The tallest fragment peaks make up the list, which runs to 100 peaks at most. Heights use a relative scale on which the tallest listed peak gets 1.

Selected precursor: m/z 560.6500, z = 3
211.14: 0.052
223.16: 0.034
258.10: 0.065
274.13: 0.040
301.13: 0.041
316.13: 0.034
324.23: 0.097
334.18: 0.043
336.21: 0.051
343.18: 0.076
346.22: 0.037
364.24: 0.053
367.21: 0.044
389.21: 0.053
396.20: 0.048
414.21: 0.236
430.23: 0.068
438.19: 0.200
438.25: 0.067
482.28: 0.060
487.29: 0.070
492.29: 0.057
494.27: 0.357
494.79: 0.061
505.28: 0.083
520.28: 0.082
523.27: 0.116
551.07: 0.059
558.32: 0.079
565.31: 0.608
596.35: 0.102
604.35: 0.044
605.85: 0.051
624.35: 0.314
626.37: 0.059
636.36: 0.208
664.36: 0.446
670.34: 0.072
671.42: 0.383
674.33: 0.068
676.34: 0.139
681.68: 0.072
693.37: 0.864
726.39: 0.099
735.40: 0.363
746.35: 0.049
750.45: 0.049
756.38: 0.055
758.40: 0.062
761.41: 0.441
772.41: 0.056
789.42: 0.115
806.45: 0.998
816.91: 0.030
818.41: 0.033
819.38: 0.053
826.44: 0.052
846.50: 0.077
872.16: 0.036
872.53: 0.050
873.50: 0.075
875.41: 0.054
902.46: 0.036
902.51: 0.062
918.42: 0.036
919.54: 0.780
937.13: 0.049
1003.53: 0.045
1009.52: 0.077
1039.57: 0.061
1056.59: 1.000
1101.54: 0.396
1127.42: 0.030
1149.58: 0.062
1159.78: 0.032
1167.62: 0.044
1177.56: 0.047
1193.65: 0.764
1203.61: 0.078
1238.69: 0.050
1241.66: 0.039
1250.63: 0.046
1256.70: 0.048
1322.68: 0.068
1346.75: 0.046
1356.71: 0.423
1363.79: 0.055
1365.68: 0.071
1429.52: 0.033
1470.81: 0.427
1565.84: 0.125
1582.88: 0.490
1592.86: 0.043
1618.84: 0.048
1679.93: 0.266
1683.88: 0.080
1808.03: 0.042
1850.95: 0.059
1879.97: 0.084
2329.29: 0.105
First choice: PLIYHHLLQAGYVR
Match confidence: very strong
Modified residues: none | Elemental formula: C80H122N22O18 | Monoisotopic mass: 1678.9307 Da | Mass error: -1.5 ppm | Share of listed intensity explained: 63% | Cleavages seen: 10 of 13 | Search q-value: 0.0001 | Taxon: Mus musculus | Cleavage: one end was not made by the enzyme | Order taken from the database: G11-R14
Fragment assignments:
1056.59 → y9
806.45 → y7
693.37 → y6
919.54 → y8
1193.65 → y10
565.31 → y5
1582.88 → y13
761.41 → b6
1356.71 → y11
735.40 → y12^2
494.27 → y4
624.35 → b5
1679.93 → parent
414.21 → IYH internal
438.19 → YHH internal
676.34 → y6-NH3
1565.84 → y13-NH3
789.42 → y7-NH3
596.35 → a5
324.23 → b3
520.28 → y9-NH3^2
558.32 → b9^2
670.34 → y11-NH3^2
487.29 → b4
902.51 → y8-NH3
1039.57 → y9-NH3
492.29 → HLLQ internal
364.24 → HLL internal
211.14 → b2
301.13 → YH internal

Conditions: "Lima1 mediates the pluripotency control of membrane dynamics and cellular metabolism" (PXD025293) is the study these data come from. Derived from Mus musculus. The sample: treatment: proximity-dependent biotinylation of Lima1 interactors; extract: anti-biotin antibody enrichment of biotinylated peptides. Protein digestion was performed with trypsin. Acquisition was done on timsTOF Pro. Charge deconvolution was applied to those fragments whose charge was readable.